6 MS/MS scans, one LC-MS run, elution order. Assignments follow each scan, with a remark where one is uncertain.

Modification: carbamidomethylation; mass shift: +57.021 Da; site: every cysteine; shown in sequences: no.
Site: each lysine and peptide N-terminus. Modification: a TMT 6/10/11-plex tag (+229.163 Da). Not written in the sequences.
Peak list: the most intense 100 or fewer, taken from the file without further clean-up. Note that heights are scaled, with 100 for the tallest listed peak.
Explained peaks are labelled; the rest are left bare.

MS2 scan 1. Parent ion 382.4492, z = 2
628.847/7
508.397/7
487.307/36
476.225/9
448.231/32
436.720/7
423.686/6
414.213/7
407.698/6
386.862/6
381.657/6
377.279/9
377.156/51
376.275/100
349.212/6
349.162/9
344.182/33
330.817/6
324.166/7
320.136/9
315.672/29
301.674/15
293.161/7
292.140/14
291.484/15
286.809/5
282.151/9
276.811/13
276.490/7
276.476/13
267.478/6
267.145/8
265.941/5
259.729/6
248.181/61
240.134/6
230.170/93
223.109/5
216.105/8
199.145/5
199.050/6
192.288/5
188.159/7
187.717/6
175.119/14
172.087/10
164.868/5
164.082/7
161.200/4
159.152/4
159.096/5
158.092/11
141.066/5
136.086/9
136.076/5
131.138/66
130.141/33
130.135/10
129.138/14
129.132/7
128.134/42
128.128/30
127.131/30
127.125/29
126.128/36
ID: unassigned
Neutral mass: 762.884 Da

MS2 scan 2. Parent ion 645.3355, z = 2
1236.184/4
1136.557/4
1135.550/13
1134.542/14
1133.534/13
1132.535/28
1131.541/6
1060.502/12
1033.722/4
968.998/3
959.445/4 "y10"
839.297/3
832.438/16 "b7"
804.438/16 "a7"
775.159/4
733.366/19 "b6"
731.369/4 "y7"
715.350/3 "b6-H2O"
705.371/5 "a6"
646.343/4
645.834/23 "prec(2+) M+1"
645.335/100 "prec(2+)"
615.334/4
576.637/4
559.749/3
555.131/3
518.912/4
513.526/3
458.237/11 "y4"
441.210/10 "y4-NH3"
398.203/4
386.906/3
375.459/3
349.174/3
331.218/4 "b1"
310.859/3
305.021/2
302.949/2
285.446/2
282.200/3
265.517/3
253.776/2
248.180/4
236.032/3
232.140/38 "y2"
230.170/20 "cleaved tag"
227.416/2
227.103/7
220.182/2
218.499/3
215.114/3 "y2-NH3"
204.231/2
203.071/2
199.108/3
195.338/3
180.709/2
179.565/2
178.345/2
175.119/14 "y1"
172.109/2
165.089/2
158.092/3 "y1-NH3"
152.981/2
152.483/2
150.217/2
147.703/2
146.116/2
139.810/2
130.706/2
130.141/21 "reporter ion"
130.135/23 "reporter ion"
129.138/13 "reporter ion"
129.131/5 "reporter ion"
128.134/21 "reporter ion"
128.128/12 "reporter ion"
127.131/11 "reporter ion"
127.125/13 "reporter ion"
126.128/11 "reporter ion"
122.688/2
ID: TGNGSSVPEGR, probability 80%
Neutral mass: 1288.656 Da

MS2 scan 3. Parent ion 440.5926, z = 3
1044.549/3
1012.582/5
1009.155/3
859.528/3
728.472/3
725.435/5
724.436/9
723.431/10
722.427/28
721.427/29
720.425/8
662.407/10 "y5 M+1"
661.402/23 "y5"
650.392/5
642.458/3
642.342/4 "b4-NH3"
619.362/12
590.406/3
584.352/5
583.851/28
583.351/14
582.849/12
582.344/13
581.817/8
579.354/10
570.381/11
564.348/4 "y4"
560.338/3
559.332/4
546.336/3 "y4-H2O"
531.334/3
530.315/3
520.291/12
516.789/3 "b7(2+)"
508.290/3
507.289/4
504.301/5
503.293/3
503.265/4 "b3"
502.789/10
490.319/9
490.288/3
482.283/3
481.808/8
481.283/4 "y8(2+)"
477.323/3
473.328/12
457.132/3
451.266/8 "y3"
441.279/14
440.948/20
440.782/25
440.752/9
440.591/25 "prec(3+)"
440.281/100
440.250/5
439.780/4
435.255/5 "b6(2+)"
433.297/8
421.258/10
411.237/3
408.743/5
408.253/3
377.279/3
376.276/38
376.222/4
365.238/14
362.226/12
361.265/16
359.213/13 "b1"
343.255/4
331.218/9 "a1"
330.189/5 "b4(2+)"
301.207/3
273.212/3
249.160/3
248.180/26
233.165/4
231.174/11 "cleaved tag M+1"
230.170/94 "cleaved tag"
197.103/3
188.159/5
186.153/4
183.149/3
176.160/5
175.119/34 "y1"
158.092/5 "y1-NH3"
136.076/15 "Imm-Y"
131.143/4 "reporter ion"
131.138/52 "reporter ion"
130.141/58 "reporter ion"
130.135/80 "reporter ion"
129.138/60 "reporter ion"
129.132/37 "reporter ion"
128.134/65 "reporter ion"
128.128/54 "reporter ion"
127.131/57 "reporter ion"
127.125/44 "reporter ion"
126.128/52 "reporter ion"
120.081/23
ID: ESGRPLYLR, probability 95%
Modifications: only the fixed ones | Neutral mass: 1318.756 Da | Order taken from the database: S2-G3

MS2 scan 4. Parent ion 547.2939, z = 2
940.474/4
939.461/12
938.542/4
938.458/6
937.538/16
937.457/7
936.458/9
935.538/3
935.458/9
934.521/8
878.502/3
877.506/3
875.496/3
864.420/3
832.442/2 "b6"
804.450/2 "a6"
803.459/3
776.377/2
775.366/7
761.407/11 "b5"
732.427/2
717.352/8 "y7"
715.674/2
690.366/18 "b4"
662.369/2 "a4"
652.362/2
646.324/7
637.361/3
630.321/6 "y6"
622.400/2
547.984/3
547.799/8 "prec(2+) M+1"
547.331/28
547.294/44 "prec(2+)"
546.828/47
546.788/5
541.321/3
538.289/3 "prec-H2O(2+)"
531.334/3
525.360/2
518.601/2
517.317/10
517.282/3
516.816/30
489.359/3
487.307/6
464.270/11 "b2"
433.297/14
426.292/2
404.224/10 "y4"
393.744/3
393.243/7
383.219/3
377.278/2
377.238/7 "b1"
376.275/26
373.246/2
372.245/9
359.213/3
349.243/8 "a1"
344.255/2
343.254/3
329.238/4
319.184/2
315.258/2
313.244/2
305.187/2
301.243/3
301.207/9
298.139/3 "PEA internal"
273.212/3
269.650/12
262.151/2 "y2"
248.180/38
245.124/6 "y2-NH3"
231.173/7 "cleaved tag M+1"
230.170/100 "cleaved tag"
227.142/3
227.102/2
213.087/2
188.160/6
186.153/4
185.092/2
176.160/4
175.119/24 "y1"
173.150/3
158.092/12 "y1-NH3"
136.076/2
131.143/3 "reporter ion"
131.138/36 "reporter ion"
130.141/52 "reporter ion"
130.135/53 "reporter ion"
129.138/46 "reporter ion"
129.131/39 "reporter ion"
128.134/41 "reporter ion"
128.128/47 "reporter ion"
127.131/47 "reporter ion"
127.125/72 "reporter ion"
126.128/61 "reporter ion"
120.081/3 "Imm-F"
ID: FSPEAASR, probability 75%
Neutral mass: 1092.573 Da

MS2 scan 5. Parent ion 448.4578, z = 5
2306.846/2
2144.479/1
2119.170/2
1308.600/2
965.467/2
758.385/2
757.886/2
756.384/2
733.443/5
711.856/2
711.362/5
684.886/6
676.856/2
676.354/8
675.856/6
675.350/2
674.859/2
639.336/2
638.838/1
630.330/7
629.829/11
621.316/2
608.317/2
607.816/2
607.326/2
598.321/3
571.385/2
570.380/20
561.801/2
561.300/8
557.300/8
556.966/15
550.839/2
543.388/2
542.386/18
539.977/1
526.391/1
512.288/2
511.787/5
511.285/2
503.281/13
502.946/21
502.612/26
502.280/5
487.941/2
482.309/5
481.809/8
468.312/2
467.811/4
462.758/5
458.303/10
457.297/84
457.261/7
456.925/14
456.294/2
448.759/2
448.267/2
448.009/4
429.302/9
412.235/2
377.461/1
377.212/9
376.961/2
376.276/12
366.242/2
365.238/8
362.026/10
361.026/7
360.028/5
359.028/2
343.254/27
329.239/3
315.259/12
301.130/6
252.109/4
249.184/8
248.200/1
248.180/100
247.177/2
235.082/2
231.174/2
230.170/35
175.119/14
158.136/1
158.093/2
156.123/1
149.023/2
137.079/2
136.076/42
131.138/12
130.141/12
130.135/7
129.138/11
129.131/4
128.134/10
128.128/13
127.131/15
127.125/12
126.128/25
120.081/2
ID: unknown
Neutral mass: 2237.253 Da

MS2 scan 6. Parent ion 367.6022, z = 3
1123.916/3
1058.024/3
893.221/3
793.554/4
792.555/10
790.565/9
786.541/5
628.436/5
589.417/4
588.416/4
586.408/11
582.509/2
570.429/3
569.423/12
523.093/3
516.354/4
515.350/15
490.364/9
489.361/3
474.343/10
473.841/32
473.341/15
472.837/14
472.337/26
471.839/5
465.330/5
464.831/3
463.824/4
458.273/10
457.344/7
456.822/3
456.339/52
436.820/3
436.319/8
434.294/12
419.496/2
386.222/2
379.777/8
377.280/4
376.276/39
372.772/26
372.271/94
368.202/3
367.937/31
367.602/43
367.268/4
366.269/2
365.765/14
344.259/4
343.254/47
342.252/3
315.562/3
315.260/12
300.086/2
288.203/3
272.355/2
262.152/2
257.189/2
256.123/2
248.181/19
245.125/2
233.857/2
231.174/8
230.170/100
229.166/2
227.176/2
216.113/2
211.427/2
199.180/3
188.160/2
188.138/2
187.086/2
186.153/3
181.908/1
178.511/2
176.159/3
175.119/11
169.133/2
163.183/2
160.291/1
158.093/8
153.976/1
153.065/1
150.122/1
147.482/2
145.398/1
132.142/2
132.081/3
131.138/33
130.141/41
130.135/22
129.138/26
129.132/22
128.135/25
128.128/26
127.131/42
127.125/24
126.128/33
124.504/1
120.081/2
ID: no peptide assigned
Neutral mass: 1099.785 Da

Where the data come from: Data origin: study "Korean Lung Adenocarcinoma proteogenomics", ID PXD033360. The sample was prepared from Homo sapiens. Sample conditions: material: lung tissue; clinical group: never-smoker lung adenocarcinoma without EGFR or ALK alteration; extract: tryptic peptides, high-pH reversed-phase fraction, global proteome; fraction: 12. Proteins were cut into peptides with trypsin. Which instrument and fragmentation? Q Exactive and HCD.